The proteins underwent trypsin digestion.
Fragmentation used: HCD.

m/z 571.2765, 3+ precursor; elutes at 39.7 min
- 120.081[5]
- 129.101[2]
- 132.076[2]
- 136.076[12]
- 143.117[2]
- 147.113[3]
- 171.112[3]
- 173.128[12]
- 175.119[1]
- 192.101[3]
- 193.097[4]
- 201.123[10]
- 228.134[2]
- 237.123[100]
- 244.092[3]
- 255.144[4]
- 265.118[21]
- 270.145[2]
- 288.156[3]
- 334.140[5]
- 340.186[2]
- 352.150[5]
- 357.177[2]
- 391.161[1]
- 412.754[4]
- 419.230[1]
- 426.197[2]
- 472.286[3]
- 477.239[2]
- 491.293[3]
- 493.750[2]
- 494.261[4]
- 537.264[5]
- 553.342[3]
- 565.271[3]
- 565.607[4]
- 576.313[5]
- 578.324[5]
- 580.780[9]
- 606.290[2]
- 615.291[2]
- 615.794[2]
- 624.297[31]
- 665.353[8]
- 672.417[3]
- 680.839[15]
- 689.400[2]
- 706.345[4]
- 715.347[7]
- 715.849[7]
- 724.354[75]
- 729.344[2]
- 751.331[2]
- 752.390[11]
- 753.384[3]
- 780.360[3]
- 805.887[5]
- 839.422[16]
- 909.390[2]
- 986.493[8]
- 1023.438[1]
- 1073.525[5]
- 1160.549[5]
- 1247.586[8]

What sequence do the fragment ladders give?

The precursor is at m/z 571.2765, its charge is 3+, and its neutral mass is 1710.808 Da.

y ladder, starting at 19.018 for water plus a proton, read from the C-terminus:
y1 147.113: +128.095 = K
y(n) 491.293: +344.180 = an open gap
y(n) 578.324: +87.031 = S
y(n) 665.353: +87.029 = S
y(n) 752.390: +87.037 = S
y(n) 839.422: +87.032 = S
y(n) 986.493: +147.071 = F
y(n) 1073.525: +87.032 = S
y(n) 1160.549: +87.024 = S
y(n) 1247.586: +87.037 = S
Last y ion to whole peptide (MH+): 464.23 = an open gap

From the N-terminus, the b series, with one proton (1.007) as its origin:
b2 265.118: +264.111 = a gap that fits T + Y (order open)
b3 352.150: +87.032 = S

Joining the ladders at b 352.150 and y 1247.586: 113.09 = L/I

These steps get as far as {264.111}SLSSSFSSSS{344.180}K, leaving the gaps open. L is written for L/I.

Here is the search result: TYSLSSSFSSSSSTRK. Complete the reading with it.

Gap 264.111 -> TY (264.111)
Gap 344.180 -> STR (344.181)
Whole peptide: calculated 1710.806 Da, measured 1710.808.

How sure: 0.99
Assignments:
147.113 → y(1) +K
491.293 → y(4) +STR
578.324 → y(5) +S
665.353 → y(6) +S
752.390 → y(7) +S
839.422 → y(8) +S
986.493 → y(9) +F
493.750 → y(9)^2+
1073.525 → y(10) +S
537.264 → y(10)^2+
1160.549 → y(11) +S
580.780 → y(11)^2+
1247.586 → y(12) +S
624.297 → y(12)^2+
680.839 → y(13)^2+ +L
724.354 → y(14)^2+ +S
805.887 → y(15)^2+ +Y
265.118 → b(2) +TY
352.150 → b(3) +S
129.101 → y(1)-H2O
615.291 → y(12)-H2O^2+
715.347 → y(14)-H2O^2+
334.140 → b(3)-H2O
237.123 → a(2)
565.271 → precursor-H2O^3+
173.128 → int(SL-CO)
201.123 → int(SL)
270.145 → int(SLS-H2O)
288.156 → int(SLS)
120.081 → F immonium
136.076 → Y immonium
565.607 → precursor-H2O^3+ M+1
615.794 → y(12)-H2O^2+ M+1
715.849 → y(14)-H2O^2+ M+1